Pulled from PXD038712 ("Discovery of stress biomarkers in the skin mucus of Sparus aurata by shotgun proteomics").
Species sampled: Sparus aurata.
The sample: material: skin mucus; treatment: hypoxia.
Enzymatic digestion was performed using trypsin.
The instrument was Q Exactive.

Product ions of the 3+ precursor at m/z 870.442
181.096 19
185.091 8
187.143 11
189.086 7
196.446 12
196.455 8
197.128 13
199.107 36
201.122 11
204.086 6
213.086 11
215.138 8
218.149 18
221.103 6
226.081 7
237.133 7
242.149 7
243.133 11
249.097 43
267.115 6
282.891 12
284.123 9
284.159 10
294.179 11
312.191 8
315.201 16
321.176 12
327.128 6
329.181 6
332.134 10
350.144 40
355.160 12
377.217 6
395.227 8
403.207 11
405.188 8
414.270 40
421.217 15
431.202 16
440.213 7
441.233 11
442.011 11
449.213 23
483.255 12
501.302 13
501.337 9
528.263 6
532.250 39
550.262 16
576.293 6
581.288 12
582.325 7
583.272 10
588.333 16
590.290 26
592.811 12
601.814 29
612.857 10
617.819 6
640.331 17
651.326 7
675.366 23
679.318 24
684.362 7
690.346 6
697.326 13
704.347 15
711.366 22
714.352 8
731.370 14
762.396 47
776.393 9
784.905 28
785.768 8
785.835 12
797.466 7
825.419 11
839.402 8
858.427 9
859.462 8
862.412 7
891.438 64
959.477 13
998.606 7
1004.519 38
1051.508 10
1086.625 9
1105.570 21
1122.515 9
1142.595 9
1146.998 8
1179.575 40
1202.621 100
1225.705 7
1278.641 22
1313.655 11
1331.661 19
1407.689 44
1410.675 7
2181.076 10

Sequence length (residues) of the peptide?
Number of residues: 25.

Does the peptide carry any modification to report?
Yes, it carries cyclisation to pyroglutamate on the N-terminus.

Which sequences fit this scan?
  [Gln->pyro-Glu]-QHTVTFKPDAAVEPTIESSSSPVAK | secure

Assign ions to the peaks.
mz,ion
1202.621,y12
891.438,y9
762.396,y8
1407.689,b13
249.097,b2
414.270,y4
1179.575,b11
350.144,b3
532.250,b5-H2O
1004.519,y10
199.107,int. PT
601.814,y12^2
590.290,b11^2
679.318,b6-H2O
675.366,y7
449.213,b4
1278.641,b12
1105.570,y11
181.096,int. PT-H2O
1331.661,y13
218.149,y2
550.262,b5
588.333,y6
431.202,b4-H2O
704.347,b13^2
421.217,a4
197.128,int. PV
501.302,y5
697.326,b6
592.811,y12-H2O^2
581.288,b11-H2O^2
355.160,int. PDAA
187.143,int. TI-CO
825.419,b7
1313.655,y13-H2O
201.122,y2-NH3
243.133,int. IE
213.086,int. PD
294.179,int. PTI-H2O
441.233,int. EPTI
332.134,b3-H2O
583.272,int. PDAAVE
284.159,int. SPV
284.123,int. PDA
215.138,int. TI
185.091,int. SP
312.191,int. PTI
242.149,y5-H2O^2
221.103,a2
377.217,int. TFK
329.181,y7-H2O^2
528.263,int. PTIES

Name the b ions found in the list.
b2, b3, b4, b5, b6, b7, b11, b12 and b13.

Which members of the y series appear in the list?
y2, y4, y5, y6, y7, y8, y9, y10, y11, y12 and y13.